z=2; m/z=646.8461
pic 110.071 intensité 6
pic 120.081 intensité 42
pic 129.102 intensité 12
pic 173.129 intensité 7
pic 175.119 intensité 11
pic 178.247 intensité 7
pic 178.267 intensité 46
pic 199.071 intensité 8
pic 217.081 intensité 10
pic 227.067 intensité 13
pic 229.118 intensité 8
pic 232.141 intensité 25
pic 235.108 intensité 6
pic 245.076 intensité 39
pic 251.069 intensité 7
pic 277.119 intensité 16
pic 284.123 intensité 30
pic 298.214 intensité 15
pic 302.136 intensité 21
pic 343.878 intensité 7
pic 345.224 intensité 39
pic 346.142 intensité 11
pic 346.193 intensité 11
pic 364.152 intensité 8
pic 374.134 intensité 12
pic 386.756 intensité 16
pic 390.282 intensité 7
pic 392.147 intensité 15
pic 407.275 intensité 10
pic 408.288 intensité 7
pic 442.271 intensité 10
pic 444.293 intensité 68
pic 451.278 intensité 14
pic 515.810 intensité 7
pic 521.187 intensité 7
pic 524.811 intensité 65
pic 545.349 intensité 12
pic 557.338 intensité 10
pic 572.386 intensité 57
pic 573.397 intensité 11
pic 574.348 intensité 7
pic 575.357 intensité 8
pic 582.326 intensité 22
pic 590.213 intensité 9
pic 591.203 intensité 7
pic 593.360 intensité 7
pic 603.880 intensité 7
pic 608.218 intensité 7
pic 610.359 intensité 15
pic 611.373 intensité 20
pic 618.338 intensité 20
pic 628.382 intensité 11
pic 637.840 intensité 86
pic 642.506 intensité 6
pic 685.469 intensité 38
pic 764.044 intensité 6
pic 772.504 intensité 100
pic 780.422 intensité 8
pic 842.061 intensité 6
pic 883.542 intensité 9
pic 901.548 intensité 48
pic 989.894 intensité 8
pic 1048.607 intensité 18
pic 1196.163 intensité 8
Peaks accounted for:
120.081	Imm-F
175.119	y1
217.081	a2
227.067	b2-18
232.141	y2
245.076	b2
277.119	FE internal
345.224	y3
364.152	a3
374.134	b3-18
386.756	y7^2
392.147	b3
442.271	y8-18^2
444.293	y4
451.278	y8^2
515.810	y9-18^2
521.187	b4
524.811	y9^2
572.386	y5
582.326	y10^2
590.213	b5-18
608.218	b5
637.840	precursor-18^2
685.469	y6
772.504	y7
883.542	y8-18
901.548	y8
1048.607	y9
Best hit: EDFESLKVIGR
Est. probability: 0.99
Share of listed intensity explained: 67%
Source protein: Serine/threonine-protein kinase 38 (STK38, Q15208)
Residues: 87-97
Species: Homo sapiens
Neutral mass: 1291.678 Da
Order not fixed by the main ion series: none

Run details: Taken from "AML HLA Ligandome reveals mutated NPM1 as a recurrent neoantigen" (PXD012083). Derived from Homo sapiens. The sample: clinical group: acute myeloid leukemia; extract: HLA-bound peptides (immunoprecipitation). The samples were not digested with a protease. MS2 fragmentation method: HCD.